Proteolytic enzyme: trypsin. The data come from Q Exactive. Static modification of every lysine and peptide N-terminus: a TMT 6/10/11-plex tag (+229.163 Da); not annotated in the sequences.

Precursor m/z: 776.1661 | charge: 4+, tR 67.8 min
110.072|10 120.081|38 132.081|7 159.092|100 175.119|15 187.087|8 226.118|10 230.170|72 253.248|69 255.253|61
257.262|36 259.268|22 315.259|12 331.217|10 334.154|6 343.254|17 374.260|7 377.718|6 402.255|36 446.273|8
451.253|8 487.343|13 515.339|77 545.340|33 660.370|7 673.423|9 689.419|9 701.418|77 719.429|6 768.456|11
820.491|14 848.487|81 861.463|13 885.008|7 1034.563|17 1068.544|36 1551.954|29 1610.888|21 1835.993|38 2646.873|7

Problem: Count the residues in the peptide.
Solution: A total of 23 residues.

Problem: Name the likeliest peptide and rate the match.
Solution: TAIWFWMTPQANKPSSHDVITGR
Chance of being right: 99%

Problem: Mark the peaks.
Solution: immonium H 110.072, immonium F 120.081, immonium W 159.092, y1 175.119, int. PQ 226.118, whole tag 230.170, b1 331.217, int. WF 334.154, a2 374.260, b2 402.255, y4 446.273, a3 487.343, b3 515.339, y5 545.340, y6 660.370, a4 673.423, b4 701.418, int. PQANK 768.456, a5 820.491, b5 848.487, y14-17^2 861.463, b6 1034.563, y10 1068.544, y13 1610.888, y15 1835.993

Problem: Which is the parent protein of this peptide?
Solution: Endochitinase (P36907, Pisum sativum), residues 230 to 252 (other genes whose proteins hold it: 1).

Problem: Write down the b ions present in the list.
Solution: b1, b2, b3, b4, b5 and b6.

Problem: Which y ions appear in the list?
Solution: y1, y4, y5, y6, y10, y13 and y15.

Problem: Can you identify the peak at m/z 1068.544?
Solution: m/z 1068.544 corresponds to y10, i.e. the last 10 residues (PSSHDVITGR), charge 1+.